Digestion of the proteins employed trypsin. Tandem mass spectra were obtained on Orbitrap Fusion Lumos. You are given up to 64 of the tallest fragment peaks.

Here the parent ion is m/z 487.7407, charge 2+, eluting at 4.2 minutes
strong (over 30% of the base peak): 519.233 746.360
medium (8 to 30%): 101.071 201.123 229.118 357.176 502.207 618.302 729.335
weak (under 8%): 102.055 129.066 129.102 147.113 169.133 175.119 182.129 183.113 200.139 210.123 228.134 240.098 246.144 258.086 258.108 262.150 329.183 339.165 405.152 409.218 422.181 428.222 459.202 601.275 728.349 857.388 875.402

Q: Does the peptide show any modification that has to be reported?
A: Yes. Present: carbamidomethylation on C6.

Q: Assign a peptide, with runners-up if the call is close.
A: VEQVPC(cam)SR (almost certain, 99%)

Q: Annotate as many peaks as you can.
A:
immonium Q	101.071
immonium E	102.055
y1	175.119
int(QV-28)	200.139
a2	201.123
int(QV)	228.134
b2	229.118
int(EQ-18)	240.098
int(EQ)	258.108
y2	262.150
a3	329.183
b3-18	339.165
b3	357.176
y3-17	405.152
y3	422.181
y4-17	502.207
y4	519.233
y5-17	601.275
y5	618.302
y6-18	728.349
y6-17	729.335
y6	746.360
y7-18	857.388
y7	875.402

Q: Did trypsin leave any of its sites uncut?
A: The peptide contains none.

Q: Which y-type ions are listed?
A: y1, y2, y3, y4, y5, y6 and y7.